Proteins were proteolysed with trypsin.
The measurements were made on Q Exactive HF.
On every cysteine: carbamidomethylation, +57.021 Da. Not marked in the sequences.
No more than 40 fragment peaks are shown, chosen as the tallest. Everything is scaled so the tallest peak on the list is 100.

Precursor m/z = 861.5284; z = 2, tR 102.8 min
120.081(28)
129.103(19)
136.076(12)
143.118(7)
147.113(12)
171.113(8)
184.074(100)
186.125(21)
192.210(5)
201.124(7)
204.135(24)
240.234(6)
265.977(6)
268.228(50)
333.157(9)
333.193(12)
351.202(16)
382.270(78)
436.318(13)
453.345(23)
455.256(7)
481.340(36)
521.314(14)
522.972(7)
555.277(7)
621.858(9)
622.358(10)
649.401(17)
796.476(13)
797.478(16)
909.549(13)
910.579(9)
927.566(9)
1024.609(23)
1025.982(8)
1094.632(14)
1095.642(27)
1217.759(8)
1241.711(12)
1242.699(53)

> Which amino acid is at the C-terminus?
Lysine, K.

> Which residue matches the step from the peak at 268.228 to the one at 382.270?
Spacing 114.042 -> asparagine (N), residue mass 114.043.

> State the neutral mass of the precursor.
A neutral mass of 1721.042 Da follows from (m/z − 1.00728) × 2.

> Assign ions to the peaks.
* 147.113 = y1
* 204.135 = y2
* 351.202 = y3
* 521.314 = y5
* 649.401 = y6
* 796.476 = y7
* 909.549 = y8
* 1094.632 = y10
* 1241.711 = y11
* 268.228 = b1
* 382.270 = b2
* 481.340 = b3
* 129.103 = y1-H2O
* 186.125 = y2-H2O
* 333.193 = y3-H2O
* 240.234 = a1
* 453.345 = a3
* 143.118 = internal GL-CO
* 171.113 = internal GL
* 333.157 = internal FAN
* 120.081 = imm. F

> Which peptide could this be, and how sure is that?
(myr)-GNVFANLFKGLFGK (very likely)

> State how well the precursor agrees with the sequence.
Error in ppm: +8.3 (calculated m/z 861.5213).

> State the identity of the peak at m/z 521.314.
m/z 521.314, ion y5, the last 5 residues (GLFGK), charge 1+.

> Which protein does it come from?
ADP-ribosylation factor 1 (ARF1, P61210, Locusta migratoria), residues 2 to 15.